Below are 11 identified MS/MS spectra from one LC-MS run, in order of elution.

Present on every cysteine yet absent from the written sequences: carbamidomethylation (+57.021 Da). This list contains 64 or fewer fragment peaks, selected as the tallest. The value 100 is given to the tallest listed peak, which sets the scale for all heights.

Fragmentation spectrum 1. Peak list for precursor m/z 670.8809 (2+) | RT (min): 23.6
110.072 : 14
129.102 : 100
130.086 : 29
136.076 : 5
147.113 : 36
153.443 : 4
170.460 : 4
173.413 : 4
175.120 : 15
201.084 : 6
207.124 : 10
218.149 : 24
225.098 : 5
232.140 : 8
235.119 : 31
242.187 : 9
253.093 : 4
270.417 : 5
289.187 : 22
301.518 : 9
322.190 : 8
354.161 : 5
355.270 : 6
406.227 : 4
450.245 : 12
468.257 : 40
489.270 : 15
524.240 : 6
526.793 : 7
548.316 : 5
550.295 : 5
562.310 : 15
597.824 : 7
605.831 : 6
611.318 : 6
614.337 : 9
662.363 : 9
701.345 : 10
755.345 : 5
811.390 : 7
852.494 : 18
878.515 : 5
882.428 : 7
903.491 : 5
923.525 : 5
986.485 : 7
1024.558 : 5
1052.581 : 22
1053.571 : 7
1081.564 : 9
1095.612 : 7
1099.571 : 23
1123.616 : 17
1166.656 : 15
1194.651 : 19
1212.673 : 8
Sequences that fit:
  IKIERPDAEAAK	very high
Cleavages seen: 9 of 11
Residues the ladder does not order: E4-R5, P6-D7
Assigned peaks:
129.102,y1-18
130.086,y1-17
147.113,y1
218.149,y2
242.187,b2
289.187,y3
355.270,b3
489.270,y5
526.793,b9^2
550.295,y10^2
562.310,b10^2
597.824,b11^2
605.831,y11-17^2
614.337,y11^2
662.363,prec-17^2
701.345,y7
852.494,b7
923.525,b8
986.485,y9
1052.581,b9
1081.564,y10-18
1095.612,a10
1099.571,y10
1123.616,b10
1166.656,a11
1194.651,b11

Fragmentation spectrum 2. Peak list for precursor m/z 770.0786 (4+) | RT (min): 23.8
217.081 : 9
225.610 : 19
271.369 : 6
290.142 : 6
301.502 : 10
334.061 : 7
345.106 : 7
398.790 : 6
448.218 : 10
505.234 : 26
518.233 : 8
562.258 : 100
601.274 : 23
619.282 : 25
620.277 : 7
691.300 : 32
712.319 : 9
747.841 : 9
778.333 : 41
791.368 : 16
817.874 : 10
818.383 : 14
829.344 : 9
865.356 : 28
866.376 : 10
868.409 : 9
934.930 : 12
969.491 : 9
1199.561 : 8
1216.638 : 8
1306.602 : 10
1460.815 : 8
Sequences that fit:
  HGPPETPPGVTEHSASATDGDGDSSEGGGTDR	high
Cleavages seen: 14 of 31
Residues the ladder does not order: H1-E5, P7-V10, T11-E12, H13-A15, A17-D19, G20-D23, G29-T30, D31-R32
Assigned peaks:
217.081,internal TD
290.142,y2
345.106,internal DGDG
448.218,y4
505.234,y5
518.233,b5
562.258,y6
601.274,b6-18
619.282,b6
691.300,y7
747.841,b15^2
778.333,y8
791.368,b16^2
817.874,b17-18^2
818.383,b17-18^2 iso1
865.356,y9
868.409,b18-18^2
934.930,b19^2
969.491,b10
1199.561,b12

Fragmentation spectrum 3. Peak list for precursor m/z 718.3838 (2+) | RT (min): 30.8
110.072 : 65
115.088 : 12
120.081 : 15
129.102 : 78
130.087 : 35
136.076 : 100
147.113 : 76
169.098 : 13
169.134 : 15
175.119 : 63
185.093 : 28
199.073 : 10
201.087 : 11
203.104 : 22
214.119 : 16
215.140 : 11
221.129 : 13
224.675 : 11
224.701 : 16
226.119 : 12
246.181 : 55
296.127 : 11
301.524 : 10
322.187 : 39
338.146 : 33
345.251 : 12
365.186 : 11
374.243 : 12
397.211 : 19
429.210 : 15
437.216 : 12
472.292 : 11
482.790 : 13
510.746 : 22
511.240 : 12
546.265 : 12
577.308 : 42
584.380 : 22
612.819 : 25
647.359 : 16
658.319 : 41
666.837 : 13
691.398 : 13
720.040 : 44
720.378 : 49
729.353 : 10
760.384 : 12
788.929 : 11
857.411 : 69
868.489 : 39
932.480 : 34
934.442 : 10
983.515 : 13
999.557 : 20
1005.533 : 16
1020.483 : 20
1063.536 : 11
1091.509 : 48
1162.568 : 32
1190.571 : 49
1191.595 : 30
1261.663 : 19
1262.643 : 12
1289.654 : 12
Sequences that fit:
  RSLGEDAQYAVVK	very high
Cleavages seen: 7 of 12
Residues the ladder does not order: R1-D6
Assigned peaks:
129.102,y1-18
130.087,y1-17
136.076,immonium Y
147.113,y1
246.181,y2
345.251,y3
365.186,b7^2
429.210,b8^2
510.746,b9^2
546.265,b10^2
658.319,b6
729.353,b7
857.411,b8
1020.483,b9
1091.509,b10
1190.571,b11
1261.663,y12-18
1262.643,y12-17
1289.654,b12

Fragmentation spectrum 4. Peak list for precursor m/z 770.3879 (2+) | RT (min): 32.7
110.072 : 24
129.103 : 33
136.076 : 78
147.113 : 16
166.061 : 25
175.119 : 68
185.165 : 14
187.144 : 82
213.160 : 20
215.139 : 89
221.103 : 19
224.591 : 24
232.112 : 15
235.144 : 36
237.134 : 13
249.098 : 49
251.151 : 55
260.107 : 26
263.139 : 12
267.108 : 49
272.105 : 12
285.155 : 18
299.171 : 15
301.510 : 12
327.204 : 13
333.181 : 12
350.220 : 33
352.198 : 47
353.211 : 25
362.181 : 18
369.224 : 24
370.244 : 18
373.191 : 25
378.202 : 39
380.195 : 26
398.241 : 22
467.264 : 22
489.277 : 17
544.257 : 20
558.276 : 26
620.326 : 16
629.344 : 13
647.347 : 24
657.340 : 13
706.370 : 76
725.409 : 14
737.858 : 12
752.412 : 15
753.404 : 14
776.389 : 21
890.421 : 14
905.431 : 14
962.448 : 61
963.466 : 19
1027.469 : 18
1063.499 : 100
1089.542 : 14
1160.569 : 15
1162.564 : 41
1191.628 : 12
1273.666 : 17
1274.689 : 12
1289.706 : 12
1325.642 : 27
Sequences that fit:
  TLYVTGEESASQVR	very high
Cleavages seen: 9 of 13
Residues the ladder does not order: T1-L2, S9-A10, S11-V13
Assigned peaks:
136.076,immonium Y
175.119,y1
187.144,a2
215.139,b2
378.202,b3
489.277,y4
647.347,y6
776.389,y7
905.431,y8
962.448,y9
1063.499,y10
1162.564,y11
1325.642,y12

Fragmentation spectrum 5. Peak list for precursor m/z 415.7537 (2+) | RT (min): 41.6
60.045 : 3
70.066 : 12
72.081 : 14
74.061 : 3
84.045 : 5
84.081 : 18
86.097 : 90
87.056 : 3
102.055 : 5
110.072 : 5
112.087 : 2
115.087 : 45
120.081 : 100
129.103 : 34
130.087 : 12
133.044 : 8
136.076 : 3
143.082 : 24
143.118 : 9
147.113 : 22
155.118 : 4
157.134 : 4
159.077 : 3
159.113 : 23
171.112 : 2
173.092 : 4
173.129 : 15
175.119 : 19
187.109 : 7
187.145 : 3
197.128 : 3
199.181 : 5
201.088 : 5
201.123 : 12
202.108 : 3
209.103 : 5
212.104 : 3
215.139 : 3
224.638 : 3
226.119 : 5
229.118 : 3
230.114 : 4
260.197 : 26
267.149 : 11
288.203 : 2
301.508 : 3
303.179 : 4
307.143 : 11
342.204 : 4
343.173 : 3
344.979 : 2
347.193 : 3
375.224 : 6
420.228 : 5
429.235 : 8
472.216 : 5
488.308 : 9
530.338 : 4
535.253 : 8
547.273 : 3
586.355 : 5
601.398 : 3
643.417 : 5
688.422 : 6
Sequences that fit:
  AASLLDIK	very high
Cleavages seen: 6 of 7
Residues the ladder does not order: none
Assigned peaks:
60.045,immonium S
84.081,immonium K-17
86.097,immonium L/I
115.087,a2
129.103,y1-18
130.087,y1-17
143.082,b2
147.113,y1
212.104,b3-18
230.114,b3
260.197,y2
342.204,internal LLD
375.224,y3
429.235,internal SLLD
488.308,y4
601.398,y5
688.422,y6

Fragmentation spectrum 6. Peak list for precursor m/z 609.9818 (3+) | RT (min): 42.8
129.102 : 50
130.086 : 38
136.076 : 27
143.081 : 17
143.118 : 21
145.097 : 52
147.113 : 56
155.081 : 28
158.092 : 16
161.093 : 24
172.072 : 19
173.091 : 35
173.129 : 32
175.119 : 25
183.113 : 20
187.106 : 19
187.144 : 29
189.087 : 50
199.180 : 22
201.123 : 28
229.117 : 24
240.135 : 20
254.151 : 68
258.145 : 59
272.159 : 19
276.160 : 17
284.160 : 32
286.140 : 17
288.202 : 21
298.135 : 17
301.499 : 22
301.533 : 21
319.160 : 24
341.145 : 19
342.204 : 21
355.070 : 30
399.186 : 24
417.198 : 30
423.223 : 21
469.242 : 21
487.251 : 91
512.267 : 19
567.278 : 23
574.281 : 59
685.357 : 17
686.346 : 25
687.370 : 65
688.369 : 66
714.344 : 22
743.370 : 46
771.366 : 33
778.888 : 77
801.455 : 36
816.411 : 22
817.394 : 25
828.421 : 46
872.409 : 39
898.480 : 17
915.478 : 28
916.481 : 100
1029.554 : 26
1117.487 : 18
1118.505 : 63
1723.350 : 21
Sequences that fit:
  ATVAGDRVSVTGFGSFEK	very high
Cleavages seen: 9 of 17
Residues the ladder does not order: A1-T2, G5-V10, G14-S15, F16-E17
Assigned peaks:
129.102,y1-18
130.086,y1-17
145.097,a2
147.113,y1
155.081,b2-18
173.091,b2
254.151,b3-18
258.145,y2-18
272.159,b3
423.223,y3
567.278,y5
714.344,y6
743.370,y14^2
771.366,y7
778.888,y15^2
828.421,y16^2
872.409,y8
Probable co-eluting peptide: STIDILSPAGDK, charge 2, m/z 608.83; its peaks: b2 189.087, y3 319.160, b4 417.198, y5 487.251, y6 574.281, y7 687.370, y9 915.478

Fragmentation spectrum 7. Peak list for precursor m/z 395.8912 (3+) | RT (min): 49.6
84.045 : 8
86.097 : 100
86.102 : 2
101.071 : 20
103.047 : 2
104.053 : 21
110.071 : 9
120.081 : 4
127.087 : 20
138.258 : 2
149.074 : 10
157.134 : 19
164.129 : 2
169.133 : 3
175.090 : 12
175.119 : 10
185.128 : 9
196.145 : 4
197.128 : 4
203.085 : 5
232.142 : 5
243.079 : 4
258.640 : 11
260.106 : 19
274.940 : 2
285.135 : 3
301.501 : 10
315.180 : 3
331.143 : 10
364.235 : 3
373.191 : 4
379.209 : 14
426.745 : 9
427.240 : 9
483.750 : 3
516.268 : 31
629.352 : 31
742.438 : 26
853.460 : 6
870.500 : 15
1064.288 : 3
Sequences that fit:
  IAMQILHFGR	very high
Cleavages seen: 8 of 9
Residues the ladder does not order: I1-A2
Assigned peaks:
84.045,immonium Q-17
86.097,immonium L/I
101.071,immonium Q
104.053,immonium M
110.071,immonium H
120.081,immonium F
157.134,a2
175.090,internal AM-28
175.119,y1
185.128,b2
203.085,internal AM
232.142,y2
258.640,y4^2
260.106,internal MQ
285.135,internal HF
315.180,y5^2
331.143,internal AMQ
364.235,internal ILH
373.191,internal MQI
379.209,y3
427.240,y7-17^2
516.268,y4
629.352,y5
742.438,y6
853.460,y7-17
870.500,y7

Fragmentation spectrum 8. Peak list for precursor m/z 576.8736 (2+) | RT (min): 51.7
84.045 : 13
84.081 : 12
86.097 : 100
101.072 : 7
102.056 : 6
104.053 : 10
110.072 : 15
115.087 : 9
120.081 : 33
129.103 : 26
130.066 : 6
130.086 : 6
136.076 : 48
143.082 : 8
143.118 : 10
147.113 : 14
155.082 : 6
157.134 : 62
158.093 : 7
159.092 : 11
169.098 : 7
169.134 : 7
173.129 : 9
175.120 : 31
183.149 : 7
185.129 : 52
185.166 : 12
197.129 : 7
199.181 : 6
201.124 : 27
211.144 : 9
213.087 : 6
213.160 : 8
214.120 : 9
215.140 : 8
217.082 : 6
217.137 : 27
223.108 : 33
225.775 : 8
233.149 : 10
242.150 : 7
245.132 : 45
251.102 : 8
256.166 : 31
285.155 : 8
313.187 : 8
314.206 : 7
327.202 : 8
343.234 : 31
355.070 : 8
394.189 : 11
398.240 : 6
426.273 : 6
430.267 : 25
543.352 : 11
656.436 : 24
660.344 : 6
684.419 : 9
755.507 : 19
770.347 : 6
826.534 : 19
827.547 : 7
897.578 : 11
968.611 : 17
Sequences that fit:
  ALAAAVLISPVK	very high
Cleavages seen: 9 of 11
Residues the ladder does not order: A1-L2, P10-V11
Assigned peaks:
84.081,immonium K-17
86.097,immonium L/I
115.087,internal AA-28
129.103,y1-18
130.086,y1-17
143.082,internal AA
147.113,y1
157.134,a2
169.134,internal PV-28
173.129,internal IS-28
185.129,b2
185.166,internal VL-28
197.129,internal PV
201.124,internal IS
213.160,internal VL
214.120,internal AAA
242.150,internal AAV
256.166,b3
313.187,internal AAAV
314.206,internal LIS
327.202,b4
343.234,y3
398.240,b5
430.267,y4
543.352,y5
656.436,y6
755.507,y7
826.534,y8
897.578,y9
968.611,y10

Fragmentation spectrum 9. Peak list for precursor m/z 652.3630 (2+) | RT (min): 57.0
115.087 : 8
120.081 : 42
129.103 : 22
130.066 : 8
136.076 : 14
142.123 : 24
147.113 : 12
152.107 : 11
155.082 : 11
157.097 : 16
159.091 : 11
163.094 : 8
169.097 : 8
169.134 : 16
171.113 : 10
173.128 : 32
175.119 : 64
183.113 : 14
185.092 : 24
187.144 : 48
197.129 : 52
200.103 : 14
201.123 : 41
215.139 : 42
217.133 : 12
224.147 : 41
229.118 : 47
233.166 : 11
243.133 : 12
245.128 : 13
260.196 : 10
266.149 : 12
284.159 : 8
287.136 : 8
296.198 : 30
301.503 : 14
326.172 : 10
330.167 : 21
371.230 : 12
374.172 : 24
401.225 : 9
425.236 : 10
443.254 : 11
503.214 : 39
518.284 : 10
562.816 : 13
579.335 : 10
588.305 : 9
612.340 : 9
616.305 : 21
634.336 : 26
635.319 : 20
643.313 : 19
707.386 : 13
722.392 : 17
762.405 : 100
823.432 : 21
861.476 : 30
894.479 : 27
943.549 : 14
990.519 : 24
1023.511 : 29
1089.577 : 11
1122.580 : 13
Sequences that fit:
  LTVEVPFEELK	very high
Cleavages seen: 7 of 10
Residues the ladder does not order: L1-T2, P6-F7
Assigned peaks:
120.081,immonium F
129.103,y1-18
147.113,y1
187.144,a2
197.129,b2-18
215.139,b2
260.196,y2
296.198,b3-18
326.172,internal EVP
330.167,internal TVE
371.230,y3-18
374.172,internal PFE
425.236,b4-18
443.254,b4
503.214,internal PFEE
518.284,y4
762.405,y6
861.476,y7
990.519,y8
1089.577,y9

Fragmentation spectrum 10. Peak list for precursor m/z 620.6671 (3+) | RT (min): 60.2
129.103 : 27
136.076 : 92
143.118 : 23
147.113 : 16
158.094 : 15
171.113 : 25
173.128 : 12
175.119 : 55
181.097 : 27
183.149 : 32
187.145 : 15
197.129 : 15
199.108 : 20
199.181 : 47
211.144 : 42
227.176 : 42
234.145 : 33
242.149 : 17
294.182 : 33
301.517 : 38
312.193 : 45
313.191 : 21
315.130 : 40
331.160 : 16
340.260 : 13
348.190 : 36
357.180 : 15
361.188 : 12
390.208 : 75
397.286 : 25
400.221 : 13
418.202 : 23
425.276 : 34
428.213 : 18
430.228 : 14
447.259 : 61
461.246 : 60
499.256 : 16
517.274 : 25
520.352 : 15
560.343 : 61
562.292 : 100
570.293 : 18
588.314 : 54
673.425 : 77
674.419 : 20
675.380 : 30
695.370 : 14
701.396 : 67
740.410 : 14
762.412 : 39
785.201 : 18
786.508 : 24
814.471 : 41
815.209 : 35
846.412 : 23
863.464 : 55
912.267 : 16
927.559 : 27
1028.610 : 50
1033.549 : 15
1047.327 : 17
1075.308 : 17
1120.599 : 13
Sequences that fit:
  ADQLAAVASGLTSLTAGASR	very high
Cleavages seen: 13 of 19
Residues the ladder does not order: A1-Q3, V7-A8, G10-L11, G17-S19
Assigned peaks:
158.094,y1-17
175.119,y1
242.149,internal AAV
315.130,b3
357.180,internal DQL
390.208,y4
400.221,a4
428.213,b4
461.246,y5
499.256,b5
562.292,y6
570.293,b6
675.380,y7
762.412,y8
863.464,y9
1033.549,y11
1120.599,y12
Probable co-eluting peptide: LPTLLLAVGADR, charge 2, m/z 619.88; its peaks: b2 211.144, b3 312.193, y4 418.202, b4 425.276, y5 517.274, y6 588.314, y7 701.396, y9 927.559, y10 1028.610

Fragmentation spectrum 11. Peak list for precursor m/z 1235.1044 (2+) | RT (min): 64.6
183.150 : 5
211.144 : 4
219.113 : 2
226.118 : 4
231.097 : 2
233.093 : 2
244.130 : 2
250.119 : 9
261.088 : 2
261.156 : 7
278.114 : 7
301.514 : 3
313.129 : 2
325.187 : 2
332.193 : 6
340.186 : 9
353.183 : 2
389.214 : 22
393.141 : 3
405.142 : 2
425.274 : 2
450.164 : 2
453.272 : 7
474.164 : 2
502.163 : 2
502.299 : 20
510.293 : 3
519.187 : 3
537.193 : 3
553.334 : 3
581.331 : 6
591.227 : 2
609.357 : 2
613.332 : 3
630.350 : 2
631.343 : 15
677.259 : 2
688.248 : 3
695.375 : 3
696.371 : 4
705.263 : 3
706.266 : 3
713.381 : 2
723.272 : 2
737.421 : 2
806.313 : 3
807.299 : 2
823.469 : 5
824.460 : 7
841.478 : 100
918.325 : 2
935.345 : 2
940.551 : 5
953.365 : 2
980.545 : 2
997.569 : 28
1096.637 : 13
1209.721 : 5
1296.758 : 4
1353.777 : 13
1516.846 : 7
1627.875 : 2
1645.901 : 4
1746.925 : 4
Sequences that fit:
  NYDGSWTEYGSLVGVPIELGANK	very high
Cleavages seen: 18 of 22
Residues the ladder does not order: N1-Y2, T7-E8, P16-I17, N22-K23
Assigned peaks:
183.150,internal PI-28
211.144,internal PI
231.097,internal TE
244.130,y2-17
250.119,a2
261.088,b2-17
261.156,y2
278.114,b2
332.193,y3
340.186,internal PIE
389.214,y4
393.141,b3
450.164,b4
453.272,internal PIEL
502.299,y5
510.293,internal PIELG
519.187,b5-18
537.193,b5
581.331,internal PIELGA
613.332,y6-18
631.343,y6
705.263,b6-18
723.272,b6
806.313,b7-18
807.299,b7-17
823.469,y8-18
824.460,y8-17
841.478,y8
935.345,b8-18
940.551,y9
953.365,b8
980.545,y10-17
997.569,y10
1096.637,y11
1209.721,y12
1296.758,y13
1353.777,y14
1516.846,y15
1627.875,y16-18
1746.925,y17

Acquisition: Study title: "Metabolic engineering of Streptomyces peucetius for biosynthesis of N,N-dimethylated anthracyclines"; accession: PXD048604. Source species: Streptomyces peucetius subsp. caesius. Digestion was done with trypsin. MS2 spectra: HCD, acquired on Q Exactive HF.